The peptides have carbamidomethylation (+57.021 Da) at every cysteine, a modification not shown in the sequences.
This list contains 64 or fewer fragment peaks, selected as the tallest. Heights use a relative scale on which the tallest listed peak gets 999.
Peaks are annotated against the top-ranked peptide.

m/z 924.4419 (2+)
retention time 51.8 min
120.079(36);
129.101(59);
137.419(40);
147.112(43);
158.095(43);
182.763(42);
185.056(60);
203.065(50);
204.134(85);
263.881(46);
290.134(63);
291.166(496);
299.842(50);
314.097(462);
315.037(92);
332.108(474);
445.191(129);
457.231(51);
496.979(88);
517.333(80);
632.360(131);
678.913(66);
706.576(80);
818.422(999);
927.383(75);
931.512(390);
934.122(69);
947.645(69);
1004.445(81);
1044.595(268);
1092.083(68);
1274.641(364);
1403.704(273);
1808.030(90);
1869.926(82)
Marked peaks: y1 = 147.112; y2 = 204.134; y3 = 291.166; y5 = 517.333; y6 = 632.360; y8 = 818.422; y9 = 931.512; y10 = 1044.595; y12 = 1274.641; b2 = 203.065; b3 = 332.108; b4 = 445.191; y1-H2O = 129.101; b2-H2O = 185.056; b3-H2O = 314.097; int. DDLL = 457.231
Candidate peptides:
- DSELEDDLLGEDLLSGK: 99%
Theoretical neutral mass: 1846.8684 Da; Precursor mass error: +0.5 ppm; Intensity explained: 74%; Protein match: RNA-binding protein 33 (RBM33, Q96EV2); Location: 40-56; Species: Homo sapiens

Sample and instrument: Sample from Homo sapiens. Fragmentation: HCD.